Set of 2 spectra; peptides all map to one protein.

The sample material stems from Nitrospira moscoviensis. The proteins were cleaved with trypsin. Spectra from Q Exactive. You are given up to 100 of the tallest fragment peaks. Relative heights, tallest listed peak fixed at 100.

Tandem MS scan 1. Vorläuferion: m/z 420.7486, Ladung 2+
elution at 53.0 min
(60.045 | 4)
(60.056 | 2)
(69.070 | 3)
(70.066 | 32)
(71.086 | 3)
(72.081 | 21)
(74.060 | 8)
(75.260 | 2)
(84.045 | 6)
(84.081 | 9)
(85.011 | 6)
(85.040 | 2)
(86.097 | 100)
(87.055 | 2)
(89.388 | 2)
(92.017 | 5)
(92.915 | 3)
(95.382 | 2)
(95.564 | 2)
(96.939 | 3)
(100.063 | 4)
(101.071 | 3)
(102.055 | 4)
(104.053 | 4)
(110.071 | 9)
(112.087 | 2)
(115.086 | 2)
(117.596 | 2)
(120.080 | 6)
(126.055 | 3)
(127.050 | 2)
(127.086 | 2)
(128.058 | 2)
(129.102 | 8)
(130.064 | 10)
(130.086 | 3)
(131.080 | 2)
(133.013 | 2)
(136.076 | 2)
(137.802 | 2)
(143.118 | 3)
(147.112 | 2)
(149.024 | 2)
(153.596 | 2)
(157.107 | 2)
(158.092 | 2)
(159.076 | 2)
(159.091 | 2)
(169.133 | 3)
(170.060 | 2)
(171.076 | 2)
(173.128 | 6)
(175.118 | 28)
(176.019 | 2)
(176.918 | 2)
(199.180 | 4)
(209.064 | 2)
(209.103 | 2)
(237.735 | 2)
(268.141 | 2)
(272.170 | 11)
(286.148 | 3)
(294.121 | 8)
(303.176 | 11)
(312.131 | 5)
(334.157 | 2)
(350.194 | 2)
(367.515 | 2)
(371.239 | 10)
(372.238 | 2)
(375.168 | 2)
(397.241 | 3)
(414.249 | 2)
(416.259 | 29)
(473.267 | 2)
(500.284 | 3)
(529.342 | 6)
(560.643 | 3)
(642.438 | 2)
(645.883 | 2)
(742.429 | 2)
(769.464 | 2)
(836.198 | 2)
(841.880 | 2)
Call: (-17.03)-QSLILQR
Match probability: 99%
Other contenders: none found
Peak labels: imm S = 60.045; a1 = 84.045; imm L/I = 86.097; imm Q = 101.071; imm R-NH3 = 112.087; y1-H2O = 157.107; y1-NH3 = 158.092; a2 = 171.076; y1 = 175.118; y2-NH3 = 286.148; y2 = 303.176; y3 = 416.259; y4 = 529.342

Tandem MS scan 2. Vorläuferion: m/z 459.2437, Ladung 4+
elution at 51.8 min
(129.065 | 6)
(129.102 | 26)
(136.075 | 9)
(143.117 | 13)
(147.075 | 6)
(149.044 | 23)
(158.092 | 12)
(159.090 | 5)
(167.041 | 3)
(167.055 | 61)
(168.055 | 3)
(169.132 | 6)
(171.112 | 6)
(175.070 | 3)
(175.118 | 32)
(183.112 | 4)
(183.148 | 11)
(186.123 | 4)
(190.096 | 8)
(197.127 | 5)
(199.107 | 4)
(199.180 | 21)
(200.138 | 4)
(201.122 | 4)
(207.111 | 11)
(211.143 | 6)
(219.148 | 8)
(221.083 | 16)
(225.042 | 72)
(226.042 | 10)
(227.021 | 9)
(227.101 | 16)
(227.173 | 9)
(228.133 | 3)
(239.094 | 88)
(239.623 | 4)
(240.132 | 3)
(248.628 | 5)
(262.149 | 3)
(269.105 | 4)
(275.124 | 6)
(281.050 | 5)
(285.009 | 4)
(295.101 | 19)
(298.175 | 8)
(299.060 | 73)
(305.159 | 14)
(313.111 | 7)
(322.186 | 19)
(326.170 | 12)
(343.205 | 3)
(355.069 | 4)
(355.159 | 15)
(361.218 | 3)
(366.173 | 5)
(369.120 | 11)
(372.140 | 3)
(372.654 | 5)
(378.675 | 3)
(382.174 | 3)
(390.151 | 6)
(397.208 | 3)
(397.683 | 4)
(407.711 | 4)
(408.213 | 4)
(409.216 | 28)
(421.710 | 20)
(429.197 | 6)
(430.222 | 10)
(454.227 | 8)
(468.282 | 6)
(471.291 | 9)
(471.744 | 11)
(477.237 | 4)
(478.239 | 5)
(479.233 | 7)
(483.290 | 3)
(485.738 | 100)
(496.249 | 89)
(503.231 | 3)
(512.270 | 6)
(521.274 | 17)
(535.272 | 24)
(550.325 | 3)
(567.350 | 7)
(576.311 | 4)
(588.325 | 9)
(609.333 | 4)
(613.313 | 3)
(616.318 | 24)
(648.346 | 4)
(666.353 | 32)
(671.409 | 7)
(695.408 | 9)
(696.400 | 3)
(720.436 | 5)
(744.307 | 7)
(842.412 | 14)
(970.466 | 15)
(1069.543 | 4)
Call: LLDHHPEQVVGISSFR
Match probability: 99%
Other contenders: none found
Peak labels: y1-NH3 = 158.092; y1 = 175.118; a2 = 199.180; b2 = 227.173; y4-H2O(2+) = 239.623; b4(2+) = 240.132; y4(2+) = 248.628; y2-NH3 = 305.159; y2 = 322.186; internal PEQ = 355.159; internal LDH = 366.173; internal DHH = 390.151; y3 = 409.216; b7(2+) = 421.710; internal PEQV = 454.227; y4-H2O = 478.239; b8(2+) = 485.738; y4 = 496.249; internal LDHH = 503.231; b9(2+) = 535.272; a5 = 588.325; y5 = 609.333; b11(2+) = 613.313; b5 = 616.318; y6-H2O = 648.346; y6 = 666.353; b7 = 842.412; b8 = 970.466; b9 = 1069.543

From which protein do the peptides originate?
Putative ATPase, AAA family (NITMOv2_0800, A0A0K2G8G9).

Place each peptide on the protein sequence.
QSLILQR (171-177), LLDHHPEQVVGISSFR (553-568).

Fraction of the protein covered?
The coverage comes to 23 of 582 residues, or 4%.